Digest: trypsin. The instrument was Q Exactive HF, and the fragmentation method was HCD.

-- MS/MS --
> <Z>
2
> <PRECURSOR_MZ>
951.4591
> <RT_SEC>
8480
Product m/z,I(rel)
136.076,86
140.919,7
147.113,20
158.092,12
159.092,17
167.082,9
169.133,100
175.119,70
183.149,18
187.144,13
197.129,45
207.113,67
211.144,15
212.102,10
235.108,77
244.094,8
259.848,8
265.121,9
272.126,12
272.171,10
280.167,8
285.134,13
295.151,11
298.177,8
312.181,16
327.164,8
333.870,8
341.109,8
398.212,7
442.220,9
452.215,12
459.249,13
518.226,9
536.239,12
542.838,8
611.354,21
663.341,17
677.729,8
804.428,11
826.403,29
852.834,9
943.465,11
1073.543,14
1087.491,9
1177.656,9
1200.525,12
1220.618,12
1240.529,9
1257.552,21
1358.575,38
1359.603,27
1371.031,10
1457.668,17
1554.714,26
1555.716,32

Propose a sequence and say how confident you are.
YALPVTGNMEYGFFHR - almost certain

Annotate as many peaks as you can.
169.133: int(PV-CO), 136.076: Imm-Y, 235.108: b2, 175.119: y1, 207.113: a2, 197.129: int(PV), 1358.575: y11, 1555.716: y13 13C, 826.403: y6, 1554.714: y13, 1257.552: y10, 183.149: int(LP-CO), 1457.668: y12, 663.341: y5, 312.181: y2, 211.144: int(LP), 285.134: int(FH), 459.249: y3, 1200.525: y9, 158.092: y1-NH3, 295.151: y2-NH3, 1240.529: y10-NH3, 442.220: y3-NH3, 280.167: int(PVT-H2O), 298.177: int(PVT)

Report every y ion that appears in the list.
y1, y2, y3, y5, y6, y9, y10, y11, y12 and y13.

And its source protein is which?
Flagellar associated protein (fap144, A8JG37), residues 87 to 102.

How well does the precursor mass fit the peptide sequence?
Using the theoretical m/z of 951.4538, one obtains an error of +5.6 ppm.